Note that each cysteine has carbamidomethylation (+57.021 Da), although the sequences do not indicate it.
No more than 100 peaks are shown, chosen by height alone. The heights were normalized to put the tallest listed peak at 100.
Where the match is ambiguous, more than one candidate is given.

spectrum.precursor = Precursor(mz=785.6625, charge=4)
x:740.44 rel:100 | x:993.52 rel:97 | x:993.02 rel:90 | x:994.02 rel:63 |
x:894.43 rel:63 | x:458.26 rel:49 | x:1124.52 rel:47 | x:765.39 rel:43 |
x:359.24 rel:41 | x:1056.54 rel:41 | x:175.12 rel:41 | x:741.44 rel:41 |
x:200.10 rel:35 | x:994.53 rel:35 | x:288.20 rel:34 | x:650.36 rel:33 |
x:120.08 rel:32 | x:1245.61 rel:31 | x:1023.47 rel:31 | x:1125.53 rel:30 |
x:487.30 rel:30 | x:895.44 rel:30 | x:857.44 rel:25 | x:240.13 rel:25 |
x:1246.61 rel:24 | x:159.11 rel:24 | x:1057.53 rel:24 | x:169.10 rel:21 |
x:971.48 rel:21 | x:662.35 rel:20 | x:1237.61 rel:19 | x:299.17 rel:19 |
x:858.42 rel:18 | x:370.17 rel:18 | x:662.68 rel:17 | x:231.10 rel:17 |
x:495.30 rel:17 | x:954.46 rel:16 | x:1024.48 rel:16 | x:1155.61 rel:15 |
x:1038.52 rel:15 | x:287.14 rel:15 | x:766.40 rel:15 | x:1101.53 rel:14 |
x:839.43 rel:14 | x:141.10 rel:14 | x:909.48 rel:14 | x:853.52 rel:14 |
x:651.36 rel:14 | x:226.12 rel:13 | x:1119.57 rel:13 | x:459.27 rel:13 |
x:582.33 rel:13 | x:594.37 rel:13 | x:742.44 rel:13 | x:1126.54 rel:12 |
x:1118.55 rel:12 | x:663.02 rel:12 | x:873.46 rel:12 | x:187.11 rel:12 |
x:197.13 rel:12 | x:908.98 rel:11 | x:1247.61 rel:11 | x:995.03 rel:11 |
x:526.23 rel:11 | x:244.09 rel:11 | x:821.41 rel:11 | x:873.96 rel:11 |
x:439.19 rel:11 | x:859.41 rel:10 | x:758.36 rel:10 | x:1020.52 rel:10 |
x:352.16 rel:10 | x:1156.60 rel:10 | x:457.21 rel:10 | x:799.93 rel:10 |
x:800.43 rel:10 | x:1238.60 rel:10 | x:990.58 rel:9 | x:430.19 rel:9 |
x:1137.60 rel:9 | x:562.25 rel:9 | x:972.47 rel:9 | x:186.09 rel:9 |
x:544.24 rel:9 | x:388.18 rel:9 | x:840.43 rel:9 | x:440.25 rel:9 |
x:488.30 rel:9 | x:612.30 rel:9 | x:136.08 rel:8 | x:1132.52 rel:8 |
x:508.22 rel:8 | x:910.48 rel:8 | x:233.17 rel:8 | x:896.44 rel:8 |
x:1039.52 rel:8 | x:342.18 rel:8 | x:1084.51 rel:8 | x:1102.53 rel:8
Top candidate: GGATTSSPVVAQVPAAFYMQSVHLPGKPQTL
Conf.: almost certain
Other possibilities: -
Elemental formula: C141H223N37O42S | Monoisotopic mass: 3138.6172 Da | Explained intensity: 49% | Backbone bonds with an ion: 15 of 30 | Residues whose order the peaks leave open: G1-A3, P8-V9, A11-Q12, P14-A15, Y18-V22, P25-K27, P28-L31
What each peak is:
  120.08 imm(F)
  136.08 imm(Y)
  186.09 b3+
  240.13 internal PAA
  287.14 b4+
  299.17 internal VAQ
  370.17 b5-H2O+
  388.18 b5+
  440.25 y4-H2O+
  457.21 b6-H2O+
  458.26 y4+
  459.27 y4+ iso1
  495.30 internal PVVAQ
  544.24 b7-H2O+
  562.25 b7+
  594.37 internal PVVAQV
  662.35 y18+++
  662.68 y18+++ iso1
  663.02 y18+++ iso2
  740.44 y7+
  741.44 y7+ iso1
  742.44 y7+ iso2
  758.36 b9+
  799.93 y14++
  800.43 y14++ iso1
  839.43 b10-H2O+
  853.52 y8+
  857.44 b10+
  873.46 y15++
  873.96 y15++ iso1
  908.98 y16++
  909.48 y16++ iso1
  990.58 y9+
  993.02 y18++
  993.52 y18++ iso1
  994.02 y18++ iso2
  994.53 y18++ iso3
  1038.52 b12-H2O+
  1039.52 b12-H2O+ iso1
  1056.54 b12+
  1057.53 b12+ iso1
  1137.60 b13-H2O+
  1155.61 b13+

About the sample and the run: Species sampled: Homo sapiens. Ion dissociation was performed by HCD.